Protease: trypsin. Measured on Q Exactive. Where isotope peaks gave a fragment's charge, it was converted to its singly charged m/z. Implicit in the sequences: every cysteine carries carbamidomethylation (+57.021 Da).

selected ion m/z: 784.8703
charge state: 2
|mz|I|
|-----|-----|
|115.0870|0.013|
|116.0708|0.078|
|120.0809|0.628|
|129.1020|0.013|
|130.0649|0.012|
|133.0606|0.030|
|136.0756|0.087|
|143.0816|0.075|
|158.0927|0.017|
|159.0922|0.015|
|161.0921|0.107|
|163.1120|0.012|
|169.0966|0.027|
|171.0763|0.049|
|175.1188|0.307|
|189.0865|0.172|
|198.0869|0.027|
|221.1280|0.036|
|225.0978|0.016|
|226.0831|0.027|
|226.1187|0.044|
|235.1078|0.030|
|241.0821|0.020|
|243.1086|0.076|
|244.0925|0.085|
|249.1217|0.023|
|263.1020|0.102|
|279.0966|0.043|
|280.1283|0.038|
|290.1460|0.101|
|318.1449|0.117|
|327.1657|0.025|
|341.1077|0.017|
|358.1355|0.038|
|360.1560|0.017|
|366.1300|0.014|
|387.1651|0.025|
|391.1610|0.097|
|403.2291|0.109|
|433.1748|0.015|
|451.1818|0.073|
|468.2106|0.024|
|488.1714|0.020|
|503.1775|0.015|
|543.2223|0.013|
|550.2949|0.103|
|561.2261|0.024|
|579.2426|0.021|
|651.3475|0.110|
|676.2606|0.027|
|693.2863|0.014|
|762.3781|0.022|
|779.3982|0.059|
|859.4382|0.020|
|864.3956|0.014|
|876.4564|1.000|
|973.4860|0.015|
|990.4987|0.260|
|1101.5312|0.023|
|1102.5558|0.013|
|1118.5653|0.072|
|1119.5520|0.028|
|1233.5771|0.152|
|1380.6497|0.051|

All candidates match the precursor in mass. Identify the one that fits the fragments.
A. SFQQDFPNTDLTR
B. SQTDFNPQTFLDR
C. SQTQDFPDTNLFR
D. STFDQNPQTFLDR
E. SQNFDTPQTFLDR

D: STFDQNPQTFLDR. In terms of matched b and y ions, the counts are 2 for A, 10 for B, 1 for C, 15 for D and 8 for E.

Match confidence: very strong
Fragment annotation:
ion	m/z
imm. F	120.0809
y1-NH3	158.0927
a2	161.0921
b2-H2O	171.0763
y1	175.1188
b2	189.0865
int. TF-CO	221.1280
int. PQ	226.1187
int. FD-CO	235.1078
int. QN	243.1086
int. DQ	244.0925
int. TF	249.1217
int. FD	263.1020
y2	290.1460
b3-H2O	318.1449
int. PQT	327.1657
int. DQN	358.1355
int. FDQ	391.1610
y3	403.2291
b4-H2O	433.1748
b4	451.1818
y4	550.2949
b5-H2O	561.2261
b5	579.2426
y5	651.3475
b6-NH3	676.2606
b6	693.2863
y6-NH3	762.3781
y6	779.3982
y7-NH3	859.4382
y7	876.4564
y8-NH3	973.4860
y8	990.4987
y9-NH3	1101.5312
y9	1118.5653
y10	1233.5771
y11	1380.6497